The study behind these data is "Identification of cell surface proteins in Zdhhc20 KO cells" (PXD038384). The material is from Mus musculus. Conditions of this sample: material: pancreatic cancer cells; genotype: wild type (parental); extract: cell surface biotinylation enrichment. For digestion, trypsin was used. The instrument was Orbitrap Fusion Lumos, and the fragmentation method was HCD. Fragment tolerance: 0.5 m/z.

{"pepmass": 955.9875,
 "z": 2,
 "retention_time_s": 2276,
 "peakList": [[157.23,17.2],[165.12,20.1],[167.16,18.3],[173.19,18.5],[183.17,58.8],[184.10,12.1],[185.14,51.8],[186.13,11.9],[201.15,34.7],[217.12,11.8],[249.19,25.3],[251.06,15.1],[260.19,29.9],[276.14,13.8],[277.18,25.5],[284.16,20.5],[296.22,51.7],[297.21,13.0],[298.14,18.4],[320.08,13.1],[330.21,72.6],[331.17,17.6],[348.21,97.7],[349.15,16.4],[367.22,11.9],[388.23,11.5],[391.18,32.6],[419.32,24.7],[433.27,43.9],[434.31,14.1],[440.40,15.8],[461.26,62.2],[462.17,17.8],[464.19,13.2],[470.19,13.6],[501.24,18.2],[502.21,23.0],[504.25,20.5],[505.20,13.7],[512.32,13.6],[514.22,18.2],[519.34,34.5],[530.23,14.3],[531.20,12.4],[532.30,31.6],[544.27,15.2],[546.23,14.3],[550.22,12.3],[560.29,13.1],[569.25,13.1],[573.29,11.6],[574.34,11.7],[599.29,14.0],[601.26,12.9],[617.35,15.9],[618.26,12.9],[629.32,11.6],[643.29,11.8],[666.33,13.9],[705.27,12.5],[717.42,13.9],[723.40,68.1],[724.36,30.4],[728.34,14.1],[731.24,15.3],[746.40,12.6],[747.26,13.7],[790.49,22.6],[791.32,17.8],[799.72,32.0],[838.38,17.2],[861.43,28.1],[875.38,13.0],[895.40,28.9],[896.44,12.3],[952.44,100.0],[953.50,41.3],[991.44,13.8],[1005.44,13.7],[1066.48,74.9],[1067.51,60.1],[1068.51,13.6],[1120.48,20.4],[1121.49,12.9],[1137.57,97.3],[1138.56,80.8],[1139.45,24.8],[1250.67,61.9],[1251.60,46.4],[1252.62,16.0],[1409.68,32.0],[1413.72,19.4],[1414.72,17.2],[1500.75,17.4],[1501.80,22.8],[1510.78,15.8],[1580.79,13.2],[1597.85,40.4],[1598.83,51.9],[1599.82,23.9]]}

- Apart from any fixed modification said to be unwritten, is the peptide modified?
  No modifications to list.

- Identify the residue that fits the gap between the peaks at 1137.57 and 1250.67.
  It works out to 113.10, which fits leucine or isoleucine (L/I) (residue mass 113.08).

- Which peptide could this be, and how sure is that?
  VTLPSYLANGGDGFQMIK
Estimated confidence: very strong

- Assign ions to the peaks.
  y2 260.19
y3 391.18
y4 519.34
y5 666.33
y6 723.40
y7 838.38
y8 895.40
y9 952.44
y10 1066.48
y11 1137.57
y11++ 569.25
y12 1250.67
y13 1413.72
y14 1500.75
y15 1597.85
y15++ 799.72
b2 201.15
y4-H2O 501.24
y15-NH3 1580.79
b2-H2O 183.17
b3-H2O 296.22
b6-H2O 643.29
a2 173.19
a7 746.40
y6 isotope 724.36
y8 isotope 896.44
y9 isotope 953.50
y10 isotope 1067.51
y11 isotope 1138.56
y12 isotope 1251.60
y13 isotope 1414.72